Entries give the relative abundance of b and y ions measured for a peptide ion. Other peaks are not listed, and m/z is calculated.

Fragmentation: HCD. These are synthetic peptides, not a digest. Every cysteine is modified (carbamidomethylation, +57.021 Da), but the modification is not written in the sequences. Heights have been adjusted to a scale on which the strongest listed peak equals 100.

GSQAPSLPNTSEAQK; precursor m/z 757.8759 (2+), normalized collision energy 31
145.061, 3 "b2"
147.113, 4 "y1"
273.119, 41 "b3"
275.171, 2 "y2"
344.156, 26 "b4"
346.208, 5 "y3"
437.717, 5 "y8++"
441.209, 2 "b5"
475.251, 3 "y4"
494.259, 2 "y9++"
528.241, 1 "b6"
562.283, 6 "y5"
586.301, 24 "y11++"
621.820, 5 "y12++"
641.325, 6 "b7"
663.331, 5 "y6"
777.374, 3 "y7"
874.427, 94 "y8"
987.511, 10 "y9"
1074.543, 11 "y10"
1171.595, 100 "y11"
1242.632, 13 "y12"

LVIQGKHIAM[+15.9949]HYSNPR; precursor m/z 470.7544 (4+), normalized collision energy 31
175.119, 14 "y1"
213.160, 69 "b2"
272.172, 15 "y2"
386.215, 7 "y3"
387.188, 28 "y6++"
414.533, 4 "y10+++"
460.706, 4 "y7++"
473.247, 88 "y4"
476.238, 12 "y12+++"
496.224, 16 "y8++"
518.925, 16 "y13+++"
552.766, 17 "y9++"
556.619, 90 "y14+++"
589.642, 24 "y15+++"
621.296, 59 "y10++"
636.310, 84 "y5"
685.343, 5 "y11++"
713.854, 100 "y12++"
773.369, 38 "y6"
777.883, 22 "y13++"
834.425, 4 "y14++"
920.404, 5 "y7"
991.441, 22 "y8"
1104.526, 5 "y9"

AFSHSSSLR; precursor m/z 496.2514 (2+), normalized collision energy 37
175.119, 93 "y1"
219.113, 19 "b2"
343.683, 38 "y6++"
375.235, 5 "y3"
387.199, 18 "y7++"
460.733, 5 "y8++"
462.267, 22 "y4"
549.299, 100 "y5"
686.358, 27 "y6"
773.390, 41 "y7"

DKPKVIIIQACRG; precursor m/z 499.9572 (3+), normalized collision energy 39
232.140, 7 "y2"
244.129, 9 "b2"
284.676, 1 "b5++"
341.218, 5 "b6++"
392.171, 20 "y3"
463.208, 69 "y4"
469.277, 4 "b4"
568.345, 10 "b5"
591.267, 100 "y5"
681.429, 21 "b6"
704.351, 51 "y6"
794.513, 14 "b7"
817.435, 17 "y7"
930.519, 11 "y8"
1029.587, 9 "y9"

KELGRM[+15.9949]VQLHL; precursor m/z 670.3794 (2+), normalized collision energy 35
132.102, 2 "y1"
258.145, 3 "b2"
269.161, 100 "y2"
371.229, 3 "b3"
382.245, 11 "y3"
415.731, 3 "b7++"
479.761, 13 "b8++"
485.269, 3 "y8++"
510.303, 4 "y4"
536.303, 9 "b9++"
541.811, 7 "y9++"
584.352, 5 "b5"
604.832, 18 "b10++"
606.332, 2 "y10++"
609.372, 2 "y5"
830.455, 5 "b7"
958.514, 10 "b8"
969.530, 3 "y8"
1071.598, 20 "b9"
1082.614, 2 "y9"

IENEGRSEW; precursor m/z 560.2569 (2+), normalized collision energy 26
205.097, 16 "y1"
243.134, 45 "b2"
357.177, 7 "b3"
382.172, 1 "y6++"
421.172, 1 "y3"
439.194, 6 "y7++"
458.212, 4 "b8++"
486.219, 4 "b4"
503.715, 3 "y8++"
543.241, 1 "b5"
577.273, 2 "y4"
634.294, 22 "y5"
699.342, 2 "b6"
763.337, 15 "y6"
786.374, 2 "b7"
877.380, 100 "y7"
915.417, 21 "b8"
1006.422, 34 "y8"

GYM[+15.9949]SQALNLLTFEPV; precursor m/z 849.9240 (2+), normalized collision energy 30
118.086, 4 "y1"
215.139, 100 "y2"
344.182, 3 "y3"
368.127, 3 "b3"
491.250, 2 "y4"
583.218, 1 "b5"
592.298, 1 "y5"
654.255, 4 "b6"
767.339, 3 "b7"
881.382, 3 "b8"
994.466, 6 "b9"
1107.550, 2 "b10"
1484.709, 1 "b13"